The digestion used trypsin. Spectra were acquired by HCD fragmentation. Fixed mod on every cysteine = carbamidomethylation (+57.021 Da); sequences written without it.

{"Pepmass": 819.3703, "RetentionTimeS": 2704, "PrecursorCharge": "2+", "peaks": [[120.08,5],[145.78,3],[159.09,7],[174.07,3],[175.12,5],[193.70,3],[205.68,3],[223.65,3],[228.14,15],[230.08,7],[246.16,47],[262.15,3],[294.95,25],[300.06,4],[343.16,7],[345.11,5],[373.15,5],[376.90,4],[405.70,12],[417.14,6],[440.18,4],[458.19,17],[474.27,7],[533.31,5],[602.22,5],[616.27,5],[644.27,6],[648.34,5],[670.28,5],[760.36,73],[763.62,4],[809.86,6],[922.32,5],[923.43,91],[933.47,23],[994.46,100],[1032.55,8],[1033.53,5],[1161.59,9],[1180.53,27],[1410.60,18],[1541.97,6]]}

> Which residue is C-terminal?
Residue: arginine (R).

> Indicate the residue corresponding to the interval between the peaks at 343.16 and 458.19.
The spacing comes out at 115.03. That corresponds to aspartate (D), residue mass 115.03.

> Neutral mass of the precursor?
The value is 1636.726 Da, the product of (m/z − 1.00728) and 2.

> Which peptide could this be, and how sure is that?
LNDDWAYGNDLDAR
Match probability: 0.99

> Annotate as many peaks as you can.
175.12 y1; 246.16 y2; 474.27 y4; 760.36 y7; 923.43 y8; 994.46 y9; 1180.53 y10; 1410.60 y12; 228.14 b2; 343.16 b3; 458.19 b4; 644.27 b5; 440.18 b4-H2O; 230.08 internal-ND; 345.11 internal-NDD; 373.15 internal-DWA; 417.14 internal-DDW; 159.09 imm. W